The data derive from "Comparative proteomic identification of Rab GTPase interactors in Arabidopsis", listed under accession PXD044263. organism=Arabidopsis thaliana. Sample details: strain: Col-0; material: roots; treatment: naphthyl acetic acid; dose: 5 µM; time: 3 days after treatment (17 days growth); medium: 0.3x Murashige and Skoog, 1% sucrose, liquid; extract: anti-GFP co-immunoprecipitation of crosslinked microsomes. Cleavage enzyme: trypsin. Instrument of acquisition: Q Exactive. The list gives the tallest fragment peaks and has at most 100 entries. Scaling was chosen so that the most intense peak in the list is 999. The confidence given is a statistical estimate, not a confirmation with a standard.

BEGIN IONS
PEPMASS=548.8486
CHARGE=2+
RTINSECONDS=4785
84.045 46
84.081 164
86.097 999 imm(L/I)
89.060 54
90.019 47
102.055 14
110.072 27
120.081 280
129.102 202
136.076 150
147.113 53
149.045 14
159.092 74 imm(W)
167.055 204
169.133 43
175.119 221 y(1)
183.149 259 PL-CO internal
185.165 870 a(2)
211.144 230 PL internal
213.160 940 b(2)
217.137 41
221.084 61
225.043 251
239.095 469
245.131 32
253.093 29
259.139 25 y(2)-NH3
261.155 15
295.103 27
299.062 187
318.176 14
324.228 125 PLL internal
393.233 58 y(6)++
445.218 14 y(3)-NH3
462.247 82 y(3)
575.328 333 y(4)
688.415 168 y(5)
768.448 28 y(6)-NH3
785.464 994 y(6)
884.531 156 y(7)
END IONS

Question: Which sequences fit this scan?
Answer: VLVPLLWTR [99%]

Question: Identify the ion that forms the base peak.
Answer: m/z 86.097 represents imm(L/I), namely the immonium ion of leucine or isoleucine.